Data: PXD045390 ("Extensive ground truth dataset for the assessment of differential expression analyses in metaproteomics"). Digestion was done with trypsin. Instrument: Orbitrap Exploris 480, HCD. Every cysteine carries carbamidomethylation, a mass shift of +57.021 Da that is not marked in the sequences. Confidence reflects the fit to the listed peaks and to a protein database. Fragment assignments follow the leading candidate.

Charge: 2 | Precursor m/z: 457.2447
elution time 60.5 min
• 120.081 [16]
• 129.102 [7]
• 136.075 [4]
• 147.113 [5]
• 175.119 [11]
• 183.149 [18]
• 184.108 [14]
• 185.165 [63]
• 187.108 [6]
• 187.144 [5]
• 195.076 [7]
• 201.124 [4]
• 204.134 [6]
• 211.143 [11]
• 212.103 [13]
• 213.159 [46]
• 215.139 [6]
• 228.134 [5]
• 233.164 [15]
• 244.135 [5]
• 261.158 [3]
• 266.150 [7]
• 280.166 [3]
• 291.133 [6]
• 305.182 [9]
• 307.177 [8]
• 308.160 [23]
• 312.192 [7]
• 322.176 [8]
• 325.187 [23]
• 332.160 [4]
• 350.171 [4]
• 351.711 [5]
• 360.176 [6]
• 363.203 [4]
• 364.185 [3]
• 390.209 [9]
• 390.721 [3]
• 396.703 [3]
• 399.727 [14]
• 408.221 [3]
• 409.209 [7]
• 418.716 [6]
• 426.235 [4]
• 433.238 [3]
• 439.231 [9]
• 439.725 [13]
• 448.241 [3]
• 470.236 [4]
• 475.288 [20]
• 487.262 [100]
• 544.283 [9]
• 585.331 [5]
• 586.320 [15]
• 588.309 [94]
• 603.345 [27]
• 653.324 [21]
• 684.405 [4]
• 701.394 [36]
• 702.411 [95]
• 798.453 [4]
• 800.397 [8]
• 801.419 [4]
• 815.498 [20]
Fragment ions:
120.081 → imm. F
129.102 → y1-H2O
136.075 → imm. Y
147.113 → y1
187.108 → y2-NH3
204.134 → y2
233.164 → a2
261.158 → b2
305.182 → y3
433.238 → y5
448.241 → parent-H2O++
653.324 → y7
800.397 → y8
Peptide: LFGYAGTGK
Match probability: 90%
Share of listed intensity explained: 11%; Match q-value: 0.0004; Residues the ladder does not order: G3-Y4, A5-G6
Another precursor seems to contribute: VLVQGLTGK (2+, m/z 457.79): b2 213.159, y5 475.288, y6 603.345, y7 702.411, y8 815.498